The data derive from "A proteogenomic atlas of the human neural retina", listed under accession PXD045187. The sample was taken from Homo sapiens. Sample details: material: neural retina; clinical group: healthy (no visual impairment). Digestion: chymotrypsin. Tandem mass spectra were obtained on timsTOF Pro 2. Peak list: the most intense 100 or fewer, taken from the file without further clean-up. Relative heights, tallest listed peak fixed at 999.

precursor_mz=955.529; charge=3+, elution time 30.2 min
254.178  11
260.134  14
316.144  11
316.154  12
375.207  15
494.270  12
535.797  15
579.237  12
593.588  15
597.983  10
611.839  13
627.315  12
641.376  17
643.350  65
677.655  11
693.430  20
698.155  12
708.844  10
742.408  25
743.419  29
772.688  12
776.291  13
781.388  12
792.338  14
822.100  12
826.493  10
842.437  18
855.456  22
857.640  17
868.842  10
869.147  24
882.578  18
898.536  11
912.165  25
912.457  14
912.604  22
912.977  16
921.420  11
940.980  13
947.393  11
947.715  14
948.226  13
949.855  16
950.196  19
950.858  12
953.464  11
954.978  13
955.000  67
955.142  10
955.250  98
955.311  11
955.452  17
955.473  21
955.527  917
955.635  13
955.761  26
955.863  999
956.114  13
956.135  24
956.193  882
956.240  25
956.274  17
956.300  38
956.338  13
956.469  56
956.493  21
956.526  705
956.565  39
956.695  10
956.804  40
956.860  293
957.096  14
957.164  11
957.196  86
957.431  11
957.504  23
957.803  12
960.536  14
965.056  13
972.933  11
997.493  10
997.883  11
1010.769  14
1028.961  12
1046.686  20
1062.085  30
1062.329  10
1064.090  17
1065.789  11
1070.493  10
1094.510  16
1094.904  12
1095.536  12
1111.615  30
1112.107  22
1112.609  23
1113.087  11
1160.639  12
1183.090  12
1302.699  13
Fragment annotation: 643.350: y6+; 742.408: y7+ +V; 641.376: b6+; 535.797: b10++; 898.536: b17++; 1062.085: b20++ +IVD; 1111.615: b21++ +V; 1302.699: b25++; 1160.639: y22-NH3++; 949.855: precursor-NH3+++; 950.196: precursor-NH3+++ isotope; 1112.107: b21++ isotope; 1112.609: b21++ 2nd isotope
Peptide call: GNDKLIKEGDIVKRTGAIVDVPVGEEL
ID confidence: good
Explained intensity: 5%; Bonds covered: 6 of 26; Protein: ATP synthase F(1) complex subunit alpha, mitochondrial (ATP5F1A, P25705); Residues: 120-146; Neutral mass: 2863.565 Da; Residues whose order the peaks leave open: G1-I6, K7-D10, I11-A17, I18-D20, P22-E25, E26-L27